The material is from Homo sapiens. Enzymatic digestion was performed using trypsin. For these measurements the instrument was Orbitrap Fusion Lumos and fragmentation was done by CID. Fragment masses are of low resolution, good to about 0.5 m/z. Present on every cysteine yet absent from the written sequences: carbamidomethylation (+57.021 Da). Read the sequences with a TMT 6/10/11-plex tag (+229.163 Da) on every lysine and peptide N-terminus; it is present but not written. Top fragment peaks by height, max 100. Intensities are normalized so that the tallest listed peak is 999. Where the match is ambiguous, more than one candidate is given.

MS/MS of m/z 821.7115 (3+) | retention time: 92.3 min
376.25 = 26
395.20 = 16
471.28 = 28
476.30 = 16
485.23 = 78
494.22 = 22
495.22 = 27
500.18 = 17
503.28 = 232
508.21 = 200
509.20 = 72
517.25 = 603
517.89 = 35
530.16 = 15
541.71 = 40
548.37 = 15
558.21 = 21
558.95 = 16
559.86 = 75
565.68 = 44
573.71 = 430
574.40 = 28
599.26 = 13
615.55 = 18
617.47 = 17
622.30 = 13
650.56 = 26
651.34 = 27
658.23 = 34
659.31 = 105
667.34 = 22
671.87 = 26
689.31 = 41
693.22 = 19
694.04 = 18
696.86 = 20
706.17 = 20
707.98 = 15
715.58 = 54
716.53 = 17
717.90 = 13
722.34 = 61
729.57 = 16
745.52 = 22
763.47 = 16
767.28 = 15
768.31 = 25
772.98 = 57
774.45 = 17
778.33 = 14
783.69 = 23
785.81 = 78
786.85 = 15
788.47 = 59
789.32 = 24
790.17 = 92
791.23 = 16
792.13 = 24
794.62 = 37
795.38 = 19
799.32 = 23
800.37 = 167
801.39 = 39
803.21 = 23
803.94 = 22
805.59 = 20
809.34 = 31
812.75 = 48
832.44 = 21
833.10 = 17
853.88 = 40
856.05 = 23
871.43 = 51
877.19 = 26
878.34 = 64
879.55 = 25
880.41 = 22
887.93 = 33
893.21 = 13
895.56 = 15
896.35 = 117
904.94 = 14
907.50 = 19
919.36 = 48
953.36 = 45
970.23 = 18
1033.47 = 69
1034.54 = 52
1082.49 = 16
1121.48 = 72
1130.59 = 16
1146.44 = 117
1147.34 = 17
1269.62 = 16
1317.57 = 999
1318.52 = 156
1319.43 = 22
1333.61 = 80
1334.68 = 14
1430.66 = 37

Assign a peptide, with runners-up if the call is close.
- EM(+15.99)TDSSHIPVSDMVMYGYR 0.99

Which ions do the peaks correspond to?
1317.57 y_11; 517.25 b_7^2; 573.71 b_8^2; 508.21 b_7-18^2; 1318.52 y_11 iso1; 896.35 b_6; 1146.44 b_8; 659.31 y_11^2; 1121.48 y_9; 1033.47 b_7; 878.34 b_6-18; 722.34 b_4; 788.47 y_6; 772.98 b_12^2; 871.43 y_15^2; 919.36 y_7; 689.31 y_5; 1430.66 y_12; 887.93 b_14^2; 809.34 b_5; 671.87 b_10^2; 789.32 y_6 iso1; 558.21 y_4; 1147.34 b_8 iso1

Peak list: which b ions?
b4, b5, b6, b7, b8, b10, b12 and b14.

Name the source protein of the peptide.
Bifunctional polynucleotide phosphatase/kinase (PNKP, Q96T60), residues 465 to 483.